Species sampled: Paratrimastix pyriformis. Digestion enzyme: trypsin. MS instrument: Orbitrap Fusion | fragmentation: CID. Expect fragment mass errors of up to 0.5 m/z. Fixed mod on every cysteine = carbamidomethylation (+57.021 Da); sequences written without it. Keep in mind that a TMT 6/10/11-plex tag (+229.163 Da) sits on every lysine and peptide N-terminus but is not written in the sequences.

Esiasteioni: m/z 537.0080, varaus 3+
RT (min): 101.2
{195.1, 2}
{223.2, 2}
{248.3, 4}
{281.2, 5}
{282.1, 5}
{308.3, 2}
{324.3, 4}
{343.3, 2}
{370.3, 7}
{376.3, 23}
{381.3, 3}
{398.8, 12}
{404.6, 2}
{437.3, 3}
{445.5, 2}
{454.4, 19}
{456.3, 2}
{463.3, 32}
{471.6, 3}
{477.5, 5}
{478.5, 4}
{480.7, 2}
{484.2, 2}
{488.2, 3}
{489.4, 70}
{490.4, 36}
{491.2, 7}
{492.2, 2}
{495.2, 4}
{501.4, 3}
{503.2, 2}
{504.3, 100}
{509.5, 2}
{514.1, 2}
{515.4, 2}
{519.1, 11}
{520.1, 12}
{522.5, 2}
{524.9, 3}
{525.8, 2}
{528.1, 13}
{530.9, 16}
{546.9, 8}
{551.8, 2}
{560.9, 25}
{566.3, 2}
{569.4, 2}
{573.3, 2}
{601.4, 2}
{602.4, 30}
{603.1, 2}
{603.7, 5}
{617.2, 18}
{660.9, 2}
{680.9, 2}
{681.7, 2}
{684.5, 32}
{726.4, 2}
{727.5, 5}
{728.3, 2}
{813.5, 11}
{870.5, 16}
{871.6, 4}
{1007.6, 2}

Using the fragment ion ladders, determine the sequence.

The precursor ion (m/z 537.0080, charge 3+) has a neutral mass of 1608.002 Da.

Here is the y series, read from the C-terminus and starting from water plus a proton (19.018):
y1 376.3: +357.3 = K(+229.16)
y2 489.4: +113.1 = L/I
y3 602.4: +113.0 = L/I
The whole peptide (MH+) lies 1006.6 above the last y ion, matching an unread stretch

b ladder (N-terminus first), start = proton (1.007):
b1 343.3: +342.3 = L/I with the terminal +229.16
b2 456.3: +113.0 = L/I
b4 684.5: +228.2 = a gap consistent with D + L/I, or E + V, or M + P, or N + N
b5 813.5: +129.0 = E
b6 870.5: +57.0 = G
b7 1007.6: +137.1 = H
From the last b ion to the whole peptide (MH+ - H2O): 583.4 = an unread stretch

Partial sequence: LL<228.2>EGHLLK. L = Leu or Ile.

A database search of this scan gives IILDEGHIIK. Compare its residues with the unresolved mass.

- LD: calculated 228.111, observed 228.2
Peptide mass: 1608.002 Da (calculated).

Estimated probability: 99%
Peak identities: 504.3 [b7^2] | 489.4 [y2] | 463.3 [y6^2] | 684.5 [b4] | 602.4 [y3] | 560.9 [b8^2] | 376.3 [y1] | 454.4 [y6-18^2] | 617.2 [b9^2] | 870.5 [b6] | 398.8 [y5^2] | 813.5 [b5] | 370.3 [y4^2] | 871.6 [b6+i] | 1007.6 [b7] | 456.3 [b2] | 343.3 [b1]